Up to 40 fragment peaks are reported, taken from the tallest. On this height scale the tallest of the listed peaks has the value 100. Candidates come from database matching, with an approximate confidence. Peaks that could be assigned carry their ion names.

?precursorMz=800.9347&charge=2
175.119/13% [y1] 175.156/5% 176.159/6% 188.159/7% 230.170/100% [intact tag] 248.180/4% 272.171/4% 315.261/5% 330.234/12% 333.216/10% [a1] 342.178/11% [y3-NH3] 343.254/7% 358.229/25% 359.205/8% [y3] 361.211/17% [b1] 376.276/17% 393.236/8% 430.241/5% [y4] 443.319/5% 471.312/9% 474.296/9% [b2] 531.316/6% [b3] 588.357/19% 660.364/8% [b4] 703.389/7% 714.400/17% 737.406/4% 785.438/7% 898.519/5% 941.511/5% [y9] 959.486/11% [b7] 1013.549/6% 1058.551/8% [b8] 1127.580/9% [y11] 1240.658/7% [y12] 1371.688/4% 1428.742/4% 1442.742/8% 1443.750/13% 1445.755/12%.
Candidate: [TMT6plex]-MLGENGQVIAPSR
Chance of being right: 99%
PTMs: a TMT 6/10/11-plex tag on the N-terminus
Chemical formula: C65[13C]4H118N19[15N]O21S
Precursor error: -3.6 ppm
Share of listed intensity explained: 51%
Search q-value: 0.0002
Source protein: Cullin-7 (Cul7, Q8VE73)
Protein positions: 80-92

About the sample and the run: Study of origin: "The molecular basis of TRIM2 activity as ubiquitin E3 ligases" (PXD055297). The study's record names Homo sapiens and Mus musculus. The study identifies ubiquitination substrates of the E3 ligase TRIM2 with ubiquitin-specific proximity labelling and TMT proteomics in transfected HEK293-T cells, maps TMEM106B ubiquitination sites and interactors, and profiles the full proteome of wild type versus TRIM2/TRIM3 double knockout mouse stem cell-derived neurons. Recorded for this sample: method: TMT isobaric labelling, high pH reversed-phase fractionation, nanoLC-MS/MS DDA; fraction: fraction 10. Digest: trypsin. Dissociation method: HCD.